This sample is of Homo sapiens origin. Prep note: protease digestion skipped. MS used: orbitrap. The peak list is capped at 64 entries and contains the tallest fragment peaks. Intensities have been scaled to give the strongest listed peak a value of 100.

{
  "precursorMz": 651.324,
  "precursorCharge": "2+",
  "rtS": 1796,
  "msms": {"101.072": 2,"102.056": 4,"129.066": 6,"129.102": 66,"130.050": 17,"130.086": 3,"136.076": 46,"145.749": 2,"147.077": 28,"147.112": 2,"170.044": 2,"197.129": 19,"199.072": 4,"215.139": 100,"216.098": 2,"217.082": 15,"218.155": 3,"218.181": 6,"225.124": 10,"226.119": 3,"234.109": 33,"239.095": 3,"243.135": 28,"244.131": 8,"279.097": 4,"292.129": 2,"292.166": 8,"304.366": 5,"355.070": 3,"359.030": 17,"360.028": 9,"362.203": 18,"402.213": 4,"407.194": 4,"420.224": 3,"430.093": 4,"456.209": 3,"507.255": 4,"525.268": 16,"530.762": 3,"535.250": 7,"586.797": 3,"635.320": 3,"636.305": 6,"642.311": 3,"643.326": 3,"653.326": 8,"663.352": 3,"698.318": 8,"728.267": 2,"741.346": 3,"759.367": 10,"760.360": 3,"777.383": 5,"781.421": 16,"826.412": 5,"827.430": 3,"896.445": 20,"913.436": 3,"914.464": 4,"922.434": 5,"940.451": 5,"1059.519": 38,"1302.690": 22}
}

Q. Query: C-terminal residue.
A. Q, glutamine.

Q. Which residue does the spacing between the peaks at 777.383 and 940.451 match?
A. A difference of 163.068 is observed; it matches tyrosine (Y), residue mass 163.063.

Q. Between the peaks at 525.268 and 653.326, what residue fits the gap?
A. It works out to 128.058, which fits glutamine (Q) (residue mass 128.059).

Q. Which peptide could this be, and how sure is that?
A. EIYDKQYKSQ (very high, 99%)

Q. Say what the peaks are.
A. 215.139 (a2), 136.076 (immonium Y), 1059.519 (y8), 234.109 (y2), 147.077 (y1), 243.135 (b2), 896.445 (y7), 362.203 (y3), 130.050 (y1-NH3), 781.421 (y6), 525.268 (y4), 217.082 (y2-NH3), 759.367 (b6-H2O), 225.124 (b2-H2O), 244.131 (internal DK), 292.166 (internal YK), 653.326 (y5), 535.250 (internal YDKQ), 129.066 (y1-H2O), 636.305 (y5-NH3), 940.451 (b7), 777.383 (b6), 922.434 (b7-H2O), 279.097 (internal YD), 407.194 (internal YDK), 507.255 (y4-H2O), 102.056 (a1), 635.320 (y5-H2O), 642.311 (prec-H2O^2), 420.224 (internal KQY), 760.360 (b6-NH3), 586.797 (y9^2), 216.098 (y2-H2O), 292.129 (internal QY), 101.072 (immonium Q)

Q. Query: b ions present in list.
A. b2, b6 and b7.

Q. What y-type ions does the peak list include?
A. y1, y2, y3, y4, y5, y6, y7, y8 and y9.

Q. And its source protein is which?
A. Isocitrate dehydrogenase [NADP] cytoplasmic (IDH1, O75874), residues 229 to 238.